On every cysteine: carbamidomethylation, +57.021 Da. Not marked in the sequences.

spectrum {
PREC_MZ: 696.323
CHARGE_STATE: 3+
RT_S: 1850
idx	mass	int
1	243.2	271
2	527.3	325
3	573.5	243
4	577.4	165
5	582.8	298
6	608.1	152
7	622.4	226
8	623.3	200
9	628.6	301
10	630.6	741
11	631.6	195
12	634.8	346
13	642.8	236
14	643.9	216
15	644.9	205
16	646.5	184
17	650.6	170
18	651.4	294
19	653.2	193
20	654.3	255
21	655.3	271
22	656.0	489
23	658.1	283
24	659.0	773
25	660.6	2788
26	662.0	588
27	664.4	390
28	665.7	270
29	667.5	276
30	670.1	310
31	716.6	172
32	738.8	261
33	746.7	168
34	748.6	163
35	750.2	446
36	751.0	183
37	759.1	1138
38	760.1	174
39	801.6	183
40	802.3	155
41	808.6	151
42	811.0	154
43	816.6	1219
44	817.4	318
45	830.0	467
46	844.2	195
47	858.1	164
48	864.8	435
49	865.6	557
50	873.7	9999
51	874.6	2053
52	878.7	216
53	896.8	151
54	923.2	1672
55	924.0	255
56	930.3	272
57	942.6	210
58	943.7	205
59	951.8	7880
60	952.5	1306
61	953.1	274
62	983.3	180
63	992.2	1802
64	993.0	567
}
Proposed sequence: NAGVNDQENWNEGKENIR (99%)
Modifications: none | Calculated mass: 2085.9464 Da | Share of listed intensity explained: 51% | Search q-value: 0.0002 | Order not fixed by the main ion series: N1-A2, Q7-E8, W10-R18
Annotated peaks: {"b3+": 243.2, "y9++": 573.5, "y10++": 630.6, "y12++": 759.1, "y13++": 816.6, "y14++": 873.7, "y15++": 923.2, "y16++": 951.8}

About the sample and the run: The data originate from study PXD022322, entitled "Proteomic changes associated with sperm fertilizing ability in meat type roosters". The sample is from Gallus gallus. The sample: material: spermatozoa. The peptides come from proteins digested with trypsin. The mass spectrometer was LTQ Orbitrap Velos. Expect fragment mass errors of up to 0.5 m/z.